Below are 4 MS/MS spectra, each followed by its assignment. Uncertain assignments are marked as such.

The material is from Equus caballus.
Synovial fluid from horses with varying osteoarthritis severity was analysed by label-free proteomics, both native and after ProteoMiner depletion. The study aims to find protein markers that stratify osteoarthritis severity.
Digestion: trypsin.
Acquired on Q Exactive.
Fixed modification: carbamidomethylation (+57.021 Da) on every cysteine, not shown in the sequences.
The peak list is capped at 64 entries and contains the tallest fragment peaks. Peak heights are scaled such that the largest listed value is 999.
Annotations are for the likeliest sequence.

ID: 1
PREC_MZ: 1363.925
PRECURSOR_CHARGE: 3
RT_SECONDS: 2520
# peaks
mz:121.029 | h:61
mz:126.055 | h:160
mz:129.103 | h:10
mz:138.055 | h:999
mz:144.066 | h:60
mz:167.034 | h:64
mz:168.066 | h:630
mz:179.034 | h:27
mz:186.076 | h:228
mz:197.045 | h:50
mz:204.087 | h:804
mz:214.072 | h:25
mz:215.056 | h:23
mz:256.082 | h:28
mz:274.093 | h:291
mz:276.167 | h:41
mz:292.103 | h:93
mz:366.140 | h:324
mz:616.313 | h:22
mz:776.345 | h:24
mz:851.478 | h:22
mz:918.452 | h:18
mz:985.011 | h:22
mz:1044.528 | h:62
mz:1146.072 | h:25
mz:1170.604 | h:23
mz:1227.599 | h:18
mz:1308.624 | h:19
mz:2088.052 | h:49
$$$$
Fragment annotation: y2+ 276.167 | b5+ 616.313 | b6+ 776.345 | b10+ 1170.604 | ox HexNAc fragment 138.055 | ox HexNAc fragment 144.066 | ox HexNAc-2H2O 168.066 | ox HexNAc-H2O 186.076 | ox HexNAc 204.087 | ox NeuAc-H2O 274.093 | ox NeuAc 292.103 | ox HexHexNAc 366.140 | Y1++ 1044.528 | Y2++ 1146.072 | Y1+ 2088.052
Assignment: KVCLDCPLLAPLN(+2204.77)DTR
Probability correct: 0.90
Other contenders: none close
Chemical formula: C164H273N29O86S2; Backbone bonds with an ion: 4 of 15; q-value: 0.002

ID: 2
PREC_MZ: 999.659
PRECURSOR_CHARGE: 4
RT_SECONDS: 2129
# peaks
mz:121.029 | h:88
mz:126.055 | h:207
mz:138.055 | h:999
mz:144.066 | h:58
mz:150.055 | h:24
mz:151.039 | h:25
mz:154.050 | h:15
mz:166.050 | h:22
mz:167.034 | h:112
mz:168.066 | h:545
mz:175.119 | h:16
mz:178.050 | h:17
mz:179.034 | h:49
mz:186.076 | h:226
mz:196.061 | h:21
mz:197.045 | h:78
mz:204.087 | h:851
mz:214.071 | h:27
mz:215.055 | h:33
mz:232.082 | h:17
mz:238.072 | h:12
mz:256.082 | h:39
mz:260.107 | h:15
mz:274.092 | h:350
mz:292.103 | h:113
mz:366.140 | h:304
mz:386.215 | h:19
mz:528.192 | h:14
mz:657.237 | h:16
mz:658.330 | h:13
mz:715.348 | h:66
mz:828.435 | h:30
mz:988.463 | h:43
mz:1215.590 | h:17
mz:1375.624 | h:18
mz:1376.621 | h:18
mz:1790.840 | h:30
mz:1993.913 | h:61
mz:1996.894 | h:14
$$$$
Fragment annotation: y1+ 175.119 | y4+ 386.215 | y7+ 658.330 | y8+ 715.348 | y9+ 828.435 | y10+ 988.463 | y12+ 1215.590 | y13+ 1375.624 | ox HexNAc fragment 138.055 | ox HexNAc fragment 144.066 | ox HexNAc-2H2O 168.066 | ox HexNAc-H2O 186.076 | ox HexNAc 204.087 | ox NeuAc-H2O 274.092 | ox NeuAc 292.103 | ox HexHexNAc 366.140 | ox Hex2HexNAc 528.192 | ox HexHexNAcNeuAc 657.237 | Y0+ 1790.840 | Y1+ 1993.913 | y13+ isotope 1376.621
Assignment: NSTLCNLCIGSANGPGR, carrying an N-glycan of composition HexNAc4Hex5NeuAc2 (+2204.772 Da) at an undetermined site
Probability correct: 0.90
Other contenders: none close

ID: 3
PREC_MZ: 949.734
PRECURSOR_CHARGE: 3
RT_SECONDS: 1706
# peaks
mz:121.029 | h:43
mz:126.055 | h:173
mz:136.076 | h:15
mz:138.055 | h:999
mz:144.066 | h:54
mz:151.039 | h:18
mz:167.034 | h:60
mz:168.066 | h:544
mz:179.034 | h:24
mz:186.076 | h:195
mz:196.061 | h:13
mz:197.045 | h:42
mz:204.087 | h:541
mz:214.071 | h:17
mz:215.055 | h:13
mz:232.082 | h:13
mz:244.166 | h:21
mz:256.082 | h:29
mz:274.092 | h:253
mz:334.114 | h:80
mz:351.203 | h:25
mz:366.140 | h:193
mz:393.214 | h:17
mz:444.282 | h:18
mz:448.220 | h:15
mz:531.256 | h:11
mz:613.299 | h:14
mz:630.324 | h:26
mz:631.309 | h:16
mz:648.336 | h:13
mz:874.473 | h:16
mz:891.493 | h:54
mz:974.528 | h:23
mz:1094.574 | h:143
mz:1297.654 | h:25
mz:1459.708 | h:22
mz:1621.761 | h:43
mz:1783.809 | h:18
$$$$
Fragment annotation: y2+ 244.166 | y4+ 444.282 | b4+ 448.220 | b6+ 648.336 | b6-H2O+ 630.324 | b6-NH3+ 631.309 | ox HexNAc fragment 138.055 | ox HexNAc fragment 144.066 | ox HexNAc-2H2O 168.066 | ox HexNAc-H2O 186.076 | ox HexNAc 204.087 | ox NeuAc-H2O 274.092 | ox HexHexNAc 366.140 | Y0+ 891.493 | Y1+ 1094.574 | Y2+ 1297.654 | Y3+ 1459.708 | Y4+ 1621.761 | Y5+ 1783.809 | imm(Y) 136.076
Assignment: YANVSLPK, glycosylated (about 1955 Da of glycan, composition uncertain), taking the precursor as the M+1 isotope peak
Probability correct: 0.90
Other contenders: none close

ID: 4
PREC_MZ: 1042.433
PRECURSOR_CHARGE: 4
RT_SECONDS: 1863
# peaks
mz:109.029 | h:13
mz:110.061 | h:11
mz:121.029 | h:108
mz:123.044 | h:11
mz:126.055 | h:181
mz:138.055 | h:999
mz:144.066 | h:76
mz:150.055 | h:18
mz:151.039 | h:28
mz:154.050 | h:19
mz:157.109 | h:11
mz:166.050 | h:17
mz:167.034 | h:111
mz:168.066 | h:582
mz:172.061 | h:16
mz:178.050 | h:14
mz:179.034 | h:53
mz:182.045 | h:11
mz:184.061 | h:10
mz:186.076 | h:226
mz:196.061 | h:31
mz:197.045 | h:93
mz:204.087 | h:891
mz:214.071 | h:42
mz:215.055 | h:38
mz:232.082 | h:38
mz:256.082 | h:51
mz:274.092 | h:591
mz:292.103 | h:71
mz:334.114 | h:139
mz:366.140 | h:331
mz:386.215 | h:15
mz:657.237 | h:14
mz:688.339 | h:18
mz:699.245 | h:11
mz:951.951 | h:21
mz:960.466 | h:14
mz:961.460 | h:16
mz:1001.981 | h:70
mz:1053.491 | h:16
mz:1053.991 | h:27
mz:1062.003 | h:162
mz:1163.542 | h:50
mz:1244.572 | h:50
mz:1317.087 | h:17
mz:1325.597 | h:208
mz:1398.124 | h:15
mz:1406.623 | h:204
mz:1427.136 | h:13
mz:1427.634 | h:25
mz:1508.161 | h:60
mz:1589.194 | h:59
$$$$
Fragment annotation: none made
Assignment: unknown